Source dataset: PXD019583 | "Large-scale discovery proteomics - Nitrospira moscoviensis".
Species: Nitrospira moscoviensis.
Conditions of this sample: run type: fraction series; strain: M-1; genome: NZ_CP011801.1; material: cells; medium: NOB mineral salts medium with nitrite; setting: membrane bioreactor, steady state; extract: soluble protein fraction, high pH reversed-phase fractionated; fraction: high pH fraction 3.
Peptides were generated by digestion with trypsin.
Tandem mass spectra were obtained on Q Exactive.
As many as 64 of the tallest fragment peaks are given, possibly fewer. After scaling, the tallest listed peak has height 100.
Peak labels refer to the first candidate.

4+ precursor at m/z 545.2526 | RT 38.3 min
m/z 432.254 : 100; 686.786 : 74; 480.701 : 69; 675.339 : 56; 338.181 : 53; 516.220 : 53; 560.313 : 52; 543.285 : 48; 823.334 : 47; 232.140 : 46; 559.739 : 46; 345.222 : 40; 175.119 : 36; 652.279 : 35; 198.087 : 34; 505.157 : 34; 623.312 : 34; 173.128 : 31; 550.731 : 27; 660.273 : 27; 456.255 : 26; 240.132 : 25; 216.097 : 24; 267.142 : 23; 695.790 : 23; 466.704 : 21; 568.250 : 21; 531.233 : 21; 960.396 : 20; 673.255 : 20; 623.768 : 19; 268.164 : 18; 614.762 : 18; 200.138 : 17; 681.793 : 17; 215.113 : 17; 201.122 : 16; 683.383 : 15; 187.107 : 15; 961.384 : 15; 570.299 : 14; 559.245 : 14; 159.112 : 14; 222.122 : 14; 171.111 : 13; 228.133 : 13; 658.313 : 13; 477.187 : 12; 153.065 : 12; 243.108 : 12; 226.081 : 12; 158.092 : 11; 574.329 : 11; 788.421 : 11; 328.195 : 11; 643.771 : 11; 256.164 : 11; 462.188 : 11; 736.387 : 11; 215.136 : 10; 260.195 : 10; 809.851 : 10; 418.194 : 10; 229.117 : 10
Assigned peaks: y1 +R (175.119), y2 +G (232.140), y3 +L (345.222), y4 +S (432.254), y5 +Q (560.313), y6 +D (675.339), y7 +L (788.421), b4 (531.233), b5 +E (660.273), b6 +Y (823.334), b7 +H (960.396), b7(2+) (480.701), b8(2+) +A (516.220), b9(2+) +S (559.739), b10(2+) +Q (623.768), b11(2+) +G (652.279), b12(2+) +S (695.790), b14(2+) +LD (809.851), y1-17 (158.092), y2-17 (215.113), y3-17 (328.195), y5-17 (543.285), y6-17 (658.313), b9-18(2+) (550.731), b10-18(2+) (614.762), b11-17(2+) (643.771), b12-18(2+) (686.786), int(LG) (171.111), int(SL-28) (173.128), int(SQ-18) (198.087), int(SL) (201.122), int(SQ) (216.097), int(LD) (229.117)
Candidate: RQMDEYHASQGSLDQSLGR (0.99)
Formula: C88H140N30O33S; Theoretical neutral mass: 2176.9920 Da; Precursor mass error: -4.9 ppm; Explained intensity: 66%; Bonds covered: 15 of 18; From protein: Small ribosomal subunit protein bS1 (rpsA, A0A0K2G782); Residues: 538-556; Organism: Nitrospira moscoviensis; Order not fixed by the main ion series: R1-D4